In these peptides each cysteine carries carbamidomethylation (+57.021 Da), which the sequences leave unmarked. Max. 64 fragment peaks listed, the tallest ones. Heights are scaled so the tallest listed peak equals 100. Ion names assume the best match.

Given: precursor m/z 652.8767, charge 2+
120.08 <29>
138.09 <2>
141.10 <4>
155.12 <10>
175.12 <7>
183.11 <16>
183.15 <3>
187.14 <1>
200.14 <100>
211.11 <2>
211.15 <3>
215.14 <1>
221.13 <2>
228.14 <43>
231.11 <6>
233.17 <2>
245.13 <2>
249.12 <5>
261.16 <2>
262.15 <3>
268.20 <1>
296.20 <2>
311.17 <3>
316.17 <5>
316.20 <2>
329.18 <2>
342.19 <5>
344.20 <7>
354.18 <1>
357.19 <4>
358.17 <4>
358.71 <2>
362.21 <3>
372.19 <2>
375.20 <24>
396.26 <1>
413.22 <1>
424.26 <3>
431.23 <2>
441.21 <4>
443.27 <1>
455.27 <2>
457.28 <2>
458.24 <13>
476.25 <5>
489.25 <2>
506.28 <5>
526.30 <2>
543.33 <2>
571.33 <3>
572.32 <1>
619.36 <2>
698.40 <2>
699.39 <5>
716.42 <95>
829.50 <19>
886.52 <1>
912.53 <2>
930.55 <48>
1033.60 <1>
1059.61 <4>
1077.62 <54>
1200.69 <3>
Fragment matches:
175.12	y1 +R
262.15	y2 +S
506.28	y4 +ML
619.36	y5 +I
716.42	y6 +P
358.71	y6^2+
829.50	y7 +L
930.55	y8 +T
1077.62	y9 +F
228.14	b2 +NL
375.20	b3 +F
476.25	b4 +T
245.13	y2-NH3
489.25	y4-NH3
698.40	y6-H2O
699.39	y6-NH3
1059.61	y9-H2O
211.11	b2-NH3
357.19	b3-H2O
458.24	b4-H2O
571.33	b5-H2O
200.14	a2
183.15	internal LP-CO
187.14	internal TL-CO
211.15	internal LP
215.14	internal TL
221.13	internal FT-CO
231.11	internal FT-H2O
233.17	internal LF-CO
249.12	internal FT
261.16	internal LF
342.19	internal PIM
344.20	internal LFT-H2O
362.21	internal LFT
455.27	internal LPIM
120.08	F immonium
Plausible peptides:
#1 NLFTLPIMLSR 99%
Calculated monoisotopic mass: 1303.7322 Da | Precursor error: +5.1 ppm | Cleavages seen: 8 of 10 | Neutral mass: 1303.739 Da | Residues whose order the peaks leave open: N1-L2, M8-L9

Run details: Proteins were digested with trypsin. Precursors were fragmented using HCD; instrument: Q Exactive HF-X.